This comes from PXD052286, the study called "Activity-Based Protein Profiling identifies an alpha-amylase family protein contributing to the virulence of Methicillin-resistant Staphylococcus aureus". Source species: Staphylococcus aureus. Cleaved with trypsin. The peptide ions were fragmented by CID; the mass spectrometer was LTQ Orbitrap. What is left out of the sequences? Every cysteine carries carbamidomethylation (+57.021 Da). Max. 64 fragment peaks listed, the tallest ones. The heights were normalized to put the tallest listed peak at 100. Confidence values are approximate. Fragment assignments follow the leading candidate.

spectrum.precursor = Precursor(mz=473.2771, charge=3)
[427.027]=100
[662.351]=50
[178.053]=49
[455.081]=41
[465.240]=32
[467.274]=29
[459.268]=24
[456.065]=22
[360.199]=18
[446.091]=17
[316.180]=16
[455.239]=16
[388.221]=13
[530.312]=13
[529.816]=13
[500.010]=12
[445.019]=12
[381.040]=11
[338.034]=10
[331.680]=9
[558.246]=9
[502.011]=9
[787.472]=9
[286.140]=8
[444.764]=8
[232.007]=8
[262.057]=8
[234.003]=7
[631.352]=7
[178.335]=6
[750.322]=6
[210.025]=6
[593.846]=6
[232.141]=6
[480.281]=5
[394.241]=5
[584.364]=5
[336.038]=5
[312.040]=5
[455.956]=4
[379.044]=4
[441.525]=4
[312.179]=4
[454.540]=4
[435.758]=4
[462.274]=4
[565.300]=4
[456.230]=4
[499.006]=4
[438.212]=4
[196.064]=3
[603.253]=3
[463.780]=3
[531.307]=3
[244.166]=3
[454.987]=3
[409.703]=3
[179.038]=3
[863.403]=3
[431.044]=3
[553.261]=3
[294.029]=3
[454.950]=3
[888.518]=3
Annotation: y2+ at 232.141 | y3+ at 360.199 | y4+ at 459.268 | y6+ at 631.352 | y6++ at 316.180 | y9++ at 463.780 | y11++ at 584.364 | b7+ at 787.472 | b7++ at 394.241 | b8+ at 888.518 | b8++ at 444.764 | b9++ at 480.281 | b10++ at 529.816 | b11++ at 593.846 | b8-H2O++ at 435.758 | parent-H2O+++ at 467.274
Peptide call: YSLKPVVTAVQGR
Conf.: confident, 99%
Matched intensity: 22%
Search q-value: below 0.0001
Order not shown by the fragments: Y1-S2, L3-K4, P5-V7, G12-R13